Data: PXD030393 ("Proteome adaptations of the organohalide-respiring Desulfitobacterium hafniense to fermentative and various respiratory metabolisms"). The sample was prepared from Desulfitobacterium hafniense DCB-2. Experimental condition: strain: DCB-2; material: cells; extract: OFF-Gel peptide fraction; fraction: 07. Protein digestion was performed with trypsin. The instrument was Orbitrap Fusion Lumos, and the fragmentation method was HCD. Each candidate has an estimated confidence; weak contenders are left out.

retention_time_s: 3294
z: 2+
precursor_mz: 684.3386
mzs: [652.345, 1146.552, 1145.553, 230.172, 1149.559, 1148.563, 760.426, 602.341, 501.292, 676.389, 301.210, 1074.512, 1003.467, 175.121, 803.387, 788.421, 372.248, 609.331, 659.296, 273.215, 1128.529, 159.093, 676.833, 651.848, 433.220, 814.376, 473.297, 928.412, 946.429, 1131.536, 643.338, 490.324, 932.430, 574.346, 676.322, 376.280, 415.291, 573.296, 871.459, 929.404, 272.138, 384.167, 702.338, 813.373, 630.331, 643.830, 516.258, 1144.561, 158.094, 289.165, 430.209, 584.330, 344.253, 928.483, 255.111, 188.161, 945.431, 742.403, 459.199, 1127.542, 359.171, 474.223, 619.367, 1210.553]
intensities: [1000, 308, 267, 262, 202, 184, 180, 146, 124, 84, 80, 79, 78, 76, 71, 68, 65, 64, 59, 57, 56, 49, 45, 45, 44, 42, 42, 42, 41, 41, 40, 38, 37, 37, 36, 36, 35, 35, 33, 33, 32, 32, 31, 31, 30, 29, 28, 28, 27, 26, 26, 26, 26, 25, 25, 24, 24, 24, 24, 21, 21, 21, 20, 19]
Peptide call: [TMT6plex]-AAETWM[Oxidation]GSNR
Estimated confidence: very high
Lower-ranked matches: n/a
Modifications: a TMT 6/10/11-plex tag on the N-terminus and oxidation on M6 | Chemical formula: C54[13C]4H91N16[15N]O19S | Calculated monoisotopic mass: 1366.6502 Da | Precursor mass error: +9.1 ppm | Explained intensity: 55% | Backbone bonds with an ion: 8 of 9 | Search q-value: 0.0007 | Precursor neutral mass: 1366.663 Da | Stretches of unproven order: G7-S8
Fragment annotation:
m/z 175.121: y1+
m/z 289.165: y2+
m/z 433.220: y4+
m/z 301.210: b1+
m/z 372.248: b2+
m/z 501.292: b3+
m/z 602.341: b4+
m/z 788.421: b5+
m/z 158.094: y1-NH3+
m/z 272.138: y2-NH3+
m/z 359.171: y3-NH3+
m/z 516.258: y5-CH4SO+
m/z 702.338: y6-CH4SO+
m/z 803.387: y7-CH4SO+
m/z 932.430: y8-CH4SO+
m/z 1003.467: y9-CH4SO+
m/z 584.330: b4-H2O+
m/z 871.459: b6-CH4SO+
m/z 928.483: b7-CH4SO+
m/z 273.215: a1+
m/z 344.253: a2+
m/z 473.297: a3+
m/z 574.346: a4+
m/z 760.426: a5+
m/z 652.345: parent-CH4SO++
m/z 159.093: immonium W
m/z 230.172: whole tag